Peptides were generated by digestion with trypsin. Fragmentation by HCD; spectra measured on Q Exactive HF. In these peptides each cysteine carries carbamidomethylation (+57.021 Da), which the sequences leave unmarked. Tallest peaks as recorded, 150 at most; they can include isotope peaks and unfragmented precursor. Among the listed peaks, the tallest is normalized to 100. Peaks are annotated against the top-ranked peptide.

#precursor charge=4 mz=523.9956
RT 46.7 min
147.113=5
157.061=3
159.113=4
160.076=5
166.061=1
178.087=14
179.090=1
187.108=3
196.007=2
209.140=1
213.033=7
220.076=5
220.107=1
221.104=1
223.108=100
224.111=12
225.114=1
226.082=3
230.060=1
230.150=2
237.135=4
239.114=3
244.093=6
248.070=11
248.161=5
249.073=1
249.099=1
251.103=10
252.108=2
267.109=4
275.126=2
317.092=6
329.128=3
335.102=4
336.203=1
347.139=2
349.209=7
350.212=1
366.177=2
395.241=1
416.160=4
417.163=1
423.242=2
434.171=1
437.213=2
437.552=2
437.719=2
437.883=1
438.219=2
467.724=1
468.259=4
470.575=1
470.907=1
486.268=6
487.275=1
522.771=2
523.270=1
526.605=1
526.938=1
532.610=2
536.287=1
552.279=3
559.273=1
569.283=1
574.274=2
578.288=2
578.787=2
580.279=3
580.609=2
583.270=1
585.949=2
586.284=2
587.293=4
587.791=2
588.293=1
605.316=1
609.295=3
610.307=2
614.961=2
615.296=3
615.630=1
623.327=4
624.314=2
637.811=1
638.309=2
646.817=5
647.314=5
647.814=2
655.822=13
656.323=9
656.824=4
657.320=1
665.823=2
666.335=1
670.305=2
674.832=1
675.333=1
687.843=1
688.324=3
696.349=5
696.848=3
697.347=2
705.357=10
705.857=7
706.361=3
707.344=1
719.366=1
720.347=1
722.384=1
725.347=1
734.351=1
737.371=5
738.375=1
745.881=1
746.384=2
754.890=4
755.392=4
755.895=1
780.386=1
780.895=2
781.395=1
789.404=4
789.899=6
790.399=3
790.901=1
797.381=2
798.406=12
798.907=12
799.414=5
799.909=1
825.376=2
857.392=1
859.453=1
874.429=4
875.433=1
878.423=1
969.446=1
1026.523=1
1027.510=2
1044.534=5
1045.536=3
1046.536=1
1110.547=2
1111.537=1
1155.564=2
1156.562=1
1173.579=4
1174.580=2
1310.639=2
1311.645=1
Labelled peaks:
y1: 147.113
y2: 248.161
y3: 349.209
y4: 486.268
y5: 623.327
y6: 737.371
y7: 874.429
y7++: 437.719
y9: 1044.534
y10: 1173.579
y10++: 587.293
y11: 1310.639
y11++: 655.822
y11+++: 437.552
y12++: 705.357
y12+++: 470.575
y13++: 754.890
y14++: 798.406
y14+++: 532.610
y15++: 878.423
y15+++: 585.949
y16+++: 614.961
b2: 251.103
y2-H2O: 230.150
y4-H2O: 468.259
y5-H2O: 605.316
y6-H2O: 719.366
y6-NH3: 720.347
y9-H2O: 1026.523
y9-NH3: 1027.510
y10-H2O: 1155.564
y10-H2O++: 578.288
y11-H2O++: 646.817
y11-NH3++: 647.314
y12-H2O++: 696.349
y13-H2O++: 745.881
y13-NH3++: 746.384
y14-H2O++: 789.404
y14-NH3++: 789.899
a2: 223.108
internal SV-CO: 159.113
internal SV: 187.108
internal VH-CO: 209.140
internal SC-CO: 220.076
internal HT-H2O: 221.104
internal SC-H2O: 230.060
internal VH: 237.135
internal HT: 239.114
internal SC: 248.070
internal HE-H2O: 249.099
internal HN: 252.108
internal HE: 267.109
internal HH: 275.126
internal SCS-H2O: 317.092
internal CSV-H2O: 329.128
internal SCS: 335.102
internal VVH: 336.203
internal CSV: 347.139
internal VHE: 366.177
internal SCSV: 434.171
internal HEGL: 437.213
a2 13C: 224.111
a2 13C2: 225.114
internal SC 13C: 249.073
y3 13C: 350.212
y11+++ 13C: 437.883
y7++ 13C: 438.219
y12+++ 13C: 470.907
y4 13C: 487.275
y10-H2O++ 13C: 578.787
y15+++ 13C: 586.284
y10++ 13C: 587.791
y10++ 13C2: 588.293
y16+++ 13C: 615.296
y16+++ 13C2: 615.630
y11-NH3++ 13C: 647.814
y11++ 13C: 656.323
y11++ 13C2: 656.824
y11++ 13C3: 657.320
y12-H2O++ 13C: 696.848
y12-H2O++ 13C2: 697.347
y12++ 13C: 705.857
y12++ 13C2: 706.361
y6 13C: 738.375
y13++ 13C: 755.392
y13++ 13C2: 755.895
y14-NH3++ 13C: 790.399
y14-NH3++ 13C2: 790.901
y14++ 13C: 798.907
y14++ 13C2: 799.414
y14++ 13C3: 799.909
y7 13C: 875.433
y9 13C: 1045.536
y9 13C2: 1046.536
y10-H2O 13C: 1156.562
y10 13C: 1174.580
y11 13C: 1311.645
What it could be:
#1 SYSCSVVHEGLHNHHTTK	firm, 99%
Modifications: only the fixed ones
Molecular formula: C88H133N29O29S
Error: -0.6 ppm
Matched intensity: 79%
Cleavages seen: 15 of 17
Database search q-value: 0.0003
Neutral mass: 2091.953 Da
Peptide ends: one end was not made by the enzyme